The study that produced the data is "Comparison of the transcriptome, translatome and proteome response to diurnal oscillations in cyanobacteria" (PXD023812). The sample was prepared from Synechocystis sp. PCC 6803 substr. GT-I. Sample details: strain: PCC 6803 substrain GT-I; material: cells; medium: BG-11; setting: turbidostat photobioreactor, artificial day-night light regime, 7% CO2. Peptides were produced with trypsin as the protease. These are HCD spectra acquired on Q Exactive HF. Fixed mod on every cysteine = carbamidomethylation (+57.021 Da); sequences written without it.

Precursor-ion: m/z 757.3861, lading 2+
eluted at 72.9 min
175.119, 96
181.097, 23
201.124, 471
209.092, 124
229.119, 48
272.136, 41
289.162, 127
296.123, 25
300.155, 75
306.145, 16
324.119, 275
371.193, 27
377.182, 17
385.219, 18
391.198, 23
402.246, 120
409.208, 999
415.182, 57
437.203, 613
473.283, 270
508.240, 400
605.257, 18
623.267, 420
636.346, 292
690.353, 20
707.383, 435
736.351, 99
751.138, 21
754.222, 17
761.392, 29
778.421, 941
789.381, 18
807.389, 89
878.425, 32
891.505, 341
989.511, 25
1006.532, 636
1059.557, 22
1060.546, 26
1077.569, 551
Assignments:
175.119	y1
181.097	a2
201.124	int DI-CO
209.092	b2
229.119	int DI
272.136	y2-NH3
289.162	y2
296.123	a3
300.155	int DIA
306.145	int AAY
324.119	b3
371.193	int ADIA
377.182	int AAYA
385.219	y3-NH3
402.246	y3
409.208	a4
415.182	int DIAD
437.203	b4
473.283	y4
508.240	b5
605.257	b6-H2O
623.267	b6
636.346	y5
690.353	y6-NH3
707.383	y6
736.351	b7
761.392	y7-NH3
778.421	y7
789.381	b8-H2O
807.389	b8
878.425	b9
891.505	y8
989.511	y9-NH3
1006.532	y9
1059.557	y10-H2O
1060.546	y10-NH3
1077.569	y10
Candidates, best first:
1. [Gln->pyro-Glu]-QPDIADIAAYALNR: confident
Modified residues: cyclisation to pyroglutamate on the N-terminus
Chemical formula: C67H104N18O22
Theoretical neutral mass: 1512.7573 Da
Precursor error: +0.3 ppm
Backbone bonds with an ion: 12 of 13
Protein: Slr1970 protein (slr1970, P74113)
Protein positions: 88-101
Precursor neutral mass: 1512.758 Da